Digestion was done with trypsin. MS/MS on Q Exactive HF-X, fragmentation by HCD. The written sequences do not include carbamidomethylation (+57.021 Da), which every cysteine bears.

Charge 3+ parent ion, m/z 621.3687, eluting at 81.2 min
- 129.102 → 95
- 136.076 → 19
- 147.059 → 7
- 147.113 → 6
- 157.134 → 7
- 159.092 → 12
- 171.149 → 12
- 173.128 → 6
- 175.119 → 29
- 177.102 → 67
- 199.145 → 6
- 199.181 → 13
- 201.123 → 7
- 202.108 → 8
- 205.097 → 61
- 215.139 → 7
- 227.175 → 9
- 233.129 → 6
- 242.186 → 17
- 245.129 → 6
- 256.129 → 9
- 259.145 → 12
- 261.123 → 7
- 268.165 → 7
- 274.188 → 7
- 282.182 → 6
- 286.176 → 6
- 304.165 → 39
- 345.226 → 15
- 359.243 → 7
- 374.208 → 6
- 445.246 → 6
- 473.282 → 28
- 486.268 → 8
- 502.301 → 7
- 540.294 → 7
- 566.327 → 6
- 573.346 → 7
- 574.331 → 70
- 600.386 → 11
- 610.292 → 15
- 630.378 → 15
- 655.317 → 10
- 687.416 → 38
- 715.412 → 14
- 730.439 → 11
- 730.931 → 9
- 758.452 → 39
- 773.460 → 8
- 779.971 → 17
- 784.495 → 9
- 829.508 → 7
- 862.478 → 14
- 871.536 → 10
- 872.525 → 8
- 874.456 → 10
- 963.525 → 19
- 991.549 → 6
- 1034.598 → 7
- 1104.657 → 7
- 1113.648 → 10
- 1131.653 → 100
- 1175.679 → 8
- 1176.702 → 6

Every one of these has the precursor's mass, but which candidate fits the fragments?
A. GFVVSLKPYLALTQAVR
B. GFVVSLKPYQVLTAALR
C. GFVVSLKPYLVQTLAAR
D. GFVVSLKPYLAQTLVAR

(A)
The number of matched b and y ions is 19 for A, 13 for B, 15 for C and 17 for D.

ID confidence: 0.99
Peak labels:
175.119: y1
274.188: y2
345.226: y3
473.282: y4
574.331: y5
687.416: y6
758.452: y7
871.536: y8
1034.598: y9
1131.653: y10
566.327: y10++
630.378: y11++
730.439: y13++
779.971: y14++
829.508: y15++
205.097: b2
304.165: b3
1104.657: b10
1175.679: b11
1113.648: y10-H2O
177.102: a2
171.149: internal VV-CO
173.128: internal SL-CO
199.145: internal VV
201.123: internal SL
215.139: internal LT
233.129: internal PY-CO
242.186: internal LK
261.123: internal PY
268.165: internal VVS-H2O
286.176: internal VVS
374.208: internal PYL
445.246: internal PYLA
502.301: internal LKPY
136.076: imm(Y)